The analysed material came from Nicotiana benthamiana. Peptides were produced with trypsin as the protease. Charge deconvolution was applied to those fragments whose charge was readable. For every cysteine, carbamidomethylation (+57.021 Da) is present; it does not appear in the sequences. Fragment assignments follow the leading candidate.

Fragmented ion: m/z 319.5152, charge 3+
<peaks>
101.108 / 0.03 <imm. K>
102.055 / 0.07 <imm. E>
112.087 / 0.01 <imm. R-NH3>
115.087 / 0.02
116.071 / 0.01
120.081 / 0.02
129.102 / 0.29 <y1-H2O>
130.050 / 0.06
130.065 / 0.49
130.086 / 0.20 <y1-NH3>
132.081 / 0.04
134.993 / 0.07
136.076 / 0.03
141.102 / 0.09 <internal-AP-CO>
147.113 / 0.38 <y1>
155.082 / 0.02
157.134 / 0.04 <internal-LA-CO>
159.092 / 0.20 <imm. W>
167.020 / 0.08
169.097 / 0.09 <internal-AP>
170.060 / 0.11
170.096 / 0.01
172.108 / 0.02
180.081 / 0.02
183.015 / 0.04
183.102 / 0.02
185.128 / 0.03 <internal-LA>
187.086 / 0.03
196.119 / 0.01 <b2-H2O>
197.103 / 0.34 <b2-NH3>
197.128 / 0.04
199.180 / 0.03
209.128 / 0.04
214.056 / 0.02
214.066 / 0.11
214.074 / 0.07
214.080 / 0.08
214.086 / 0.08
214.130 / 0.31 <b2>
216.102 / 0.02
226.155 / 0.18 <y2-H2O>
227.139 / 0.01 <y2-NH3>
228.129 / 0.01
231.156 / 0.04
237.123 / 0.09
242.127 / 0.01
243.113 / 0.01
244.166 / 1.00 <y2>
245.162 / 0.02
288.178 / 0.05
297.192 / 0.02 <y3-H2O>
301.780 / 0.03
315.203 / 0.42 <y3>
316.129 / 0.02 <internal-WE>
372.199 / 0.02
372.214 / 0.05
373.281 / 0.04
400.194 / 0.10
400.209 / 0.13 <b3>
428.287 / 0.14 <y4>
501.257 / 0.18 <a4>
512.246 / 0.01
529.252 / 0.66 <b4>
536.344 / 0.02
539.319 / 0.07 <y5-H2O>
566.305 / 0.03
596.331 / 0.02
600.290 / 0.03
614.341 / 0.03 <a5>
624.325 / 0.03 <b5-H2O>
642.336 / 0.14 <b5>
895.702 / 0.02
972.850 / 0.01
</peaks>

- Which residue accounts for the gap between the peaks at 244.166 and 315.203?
  The two peaks differ by 71.037; this matches alanine (A), residue mass 71.037.

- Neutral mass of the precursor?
  (m/z − 1.00728) × 3 = 955.524 Da.

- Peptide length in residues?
  It has 8 residues.

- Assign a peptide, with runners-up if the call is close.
  GRWELAPK
Confidence: 99%
Alternatives: -